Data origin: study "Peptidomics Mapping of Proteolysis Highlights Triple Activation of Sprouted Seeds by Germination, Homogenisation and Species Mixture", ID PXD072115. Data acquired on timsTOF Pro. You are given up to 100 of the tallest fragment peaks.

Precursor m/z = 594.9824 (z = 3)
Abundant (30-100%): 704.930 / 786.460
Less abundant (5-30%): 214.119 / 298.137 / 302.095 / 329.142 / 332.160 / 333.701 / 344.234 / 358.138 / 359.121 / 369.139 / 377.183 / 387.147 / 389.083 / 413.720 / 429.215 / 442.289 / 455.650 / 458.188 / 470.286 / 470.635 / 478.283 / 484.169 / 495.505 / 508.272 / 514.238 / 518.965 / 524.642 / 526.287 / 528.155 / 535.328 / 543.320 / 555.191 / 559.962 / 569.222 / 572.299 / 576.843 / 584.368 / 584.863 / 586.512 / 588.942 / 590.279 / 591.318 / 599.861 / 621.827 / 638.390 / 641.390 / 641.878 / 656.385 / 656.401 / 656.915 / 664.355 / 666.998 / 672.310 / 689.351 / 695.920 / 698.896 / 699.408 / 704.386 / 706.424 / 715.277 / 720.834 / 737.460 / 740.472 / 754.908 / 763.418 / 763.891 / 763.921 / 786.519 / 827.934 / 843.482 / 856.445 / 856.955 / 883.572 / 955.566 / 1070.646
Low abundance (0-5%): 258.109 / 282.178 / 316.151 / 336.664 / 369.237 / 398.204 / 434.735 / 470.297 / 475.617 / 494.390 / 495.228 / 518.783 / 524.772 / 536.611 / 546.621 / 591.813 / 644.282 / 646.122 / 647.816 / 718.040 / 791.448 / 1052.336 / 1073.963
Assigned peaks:
763.921 → y13++ 13C
698.896 → y12++
763.418 → y13++
827.934 → y14++
641.390 → y11++
369.139 → b4-H2O
584.368 → y10++
955.566 → y8
740.472 → y6
478.283 → y8++
754.908 → y13-NH3++
856.445 → y15++
387.147 → b4
484.169 → b5-H2O
715.277 → b7
258.109 → b3
Sequence: AGEEDNVISQIQRPVK (confidence 90%)
Mass error: -1.0 ppm | Cleavages seen: 9 of 15 | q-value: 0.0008 | Precursor neutral mass: 1781.925 Da